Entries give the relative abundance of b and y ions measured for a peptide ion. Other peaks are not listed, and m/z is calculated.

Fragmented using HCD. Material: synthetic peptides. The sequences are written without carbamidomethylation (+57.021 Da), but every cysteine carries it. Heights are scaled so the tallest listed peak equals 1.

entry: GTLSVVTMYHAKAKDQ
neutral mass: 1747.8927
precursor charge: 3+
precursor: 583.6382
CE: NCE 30
"MZ","Relative intensity","label"
"147.076","0.15","y1+"
"159.076","0.14","b2+"
"262.103","0.10","y2+"
"272.160","0.03","b3+"
"359.193","0.09","b4+"
"390.198","0.07","y3+"
"399.217","0.06","y7++"
"458.261","0.02","b5+"
"461.235","0.08","y4+"
"480.749","0.10","y8++"
"546.269","0.14","y9++"
"589.330","0.09","y5+"
"596.793","0.57","y10++"
"646.327","1.00","y11++"
"660.367","0.14","y6+"
"695.861","0.43","y12++"
"739.377","0.88","y13++"
"795.919","0.20","y14++"
"797.426","0.15","y7+"
"801.919","0.04","b15++"
"960.490","0.07","y8+"
"1091.530","0.04","y9+"
"1192.578","0.06","y10+"
"1291.646","0.02","y11+"

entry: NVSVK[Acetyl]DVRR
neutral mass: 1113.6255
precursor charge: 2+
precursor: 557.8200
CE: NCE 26
"MZ","Relative intensity","label"
"175.119","0.94","y1+"
"214.119","0.82","b2+"
"407.748","0.12","y6++"
"430.288","0.99","y3+"
"451.264","1.00","y7++"
"500.799","0.37","y8++"
"545.315","0.16","y4+"
"685.352","0.40","b6+"
"715.421","0.16","y5+"
"901.521","0.49","y7+"
"940.521","0.81","b8+"

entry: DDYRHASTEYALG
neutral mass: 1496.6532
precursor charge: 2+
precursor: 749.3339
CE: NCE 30
"MZ","Relative intensity","label"
"189.123","0.14","y2+"
"260.160","0.02","y3+"
"379.664","0.02","b6++"
"423.180","0.06","b7++"
"473.704","0.08","b8++"
"538.226","1.00","b9++"
"550.226","0.04","b4+"
"619.757","0.96","b10++"
"655.276","0.79","b11++"
"687.284","0.04","b5+"
"711.818","0.07","b12++"
"758.322","0.09","b6+"
"845.354","0.07","b7+"
"946.401","0.02","b8+"
"1075.444","0.17","b9+"
"1238.507","0.07","b10+"
"1309.544","0.13","b11+"

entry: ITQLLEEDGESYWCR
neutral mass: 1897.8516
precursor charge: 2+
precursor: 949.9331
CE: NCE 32
"MZ","Relative intensity","label"
"175.119","0.10","y1+"
"215.139","0.09","b2+"
"335.150","0.15","y2+"
"343.198","0.64","b3+"
"456.282","0.41","b4+"
"521.229","0.21","y3+"
"569.366","0.05","b5+"
"684.292","0.13","y4+"
"698.408","0.03","b6+"
"771.324","0.35","y5+"
"900.367","0.08","y6+"
"957.388","0.67","y7+"
"1072.415","0.42","y8+"
"1201.458","0.60","y9+"
"1330.500","1.00","y10+"
"1443.584","0.70","y11+"
"1556.669","0.29","y12+"
"1684.727","0.04","y13+"
"1785.775","0.01","y14+"

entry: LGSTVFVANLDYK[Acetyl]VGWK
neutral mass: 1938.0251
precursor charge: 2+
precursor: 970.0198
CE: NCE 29
"MZ","Relative intensity","label"
"147.113","0.12","y1+"
"171.113","0.09","b2+"
"258.145","0.09","b3+"
"333.192","0.09","y2+"
"359.193","0.09","b4+"
"390.214","0.47","y3+"
"458.261","0.13","b5+"
"489.282","0.38","y4+"
"605.329","0.05","b6+"
"659.388","0.27","y5+"
"704.398","0.03","b7+"
"775.417","0.04","b14++"
"822.451","0.35","y6+"
"937.478","0.41","y7+"
"1002.562","0.03","b10+"
"1050.562","0.24","y8+"
"1164.605","0.54","y9+"
"1235.642","1.00","y10+"
"1334.710","0.55","y11+"
"1481.779","0.59","y12+"
"1580.847","0.03","y13+"

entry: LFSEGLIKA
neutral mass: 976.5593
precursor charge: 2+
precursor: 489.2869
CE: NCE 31
"MZ","Relative intensity","label"
"218.150","0.47","y2+"
"261.160","0.20","b2+"
"331.234","0.21","y3+"
"444.318","0.06","y4+"
"501.340","0.17","y5+"
"534.256","0.09","b5+"
"630.382","0.08","y6+"
"647.340","0.04","b6+"
"717.414","1.00","y7+"
"864.483","0.36","y8+"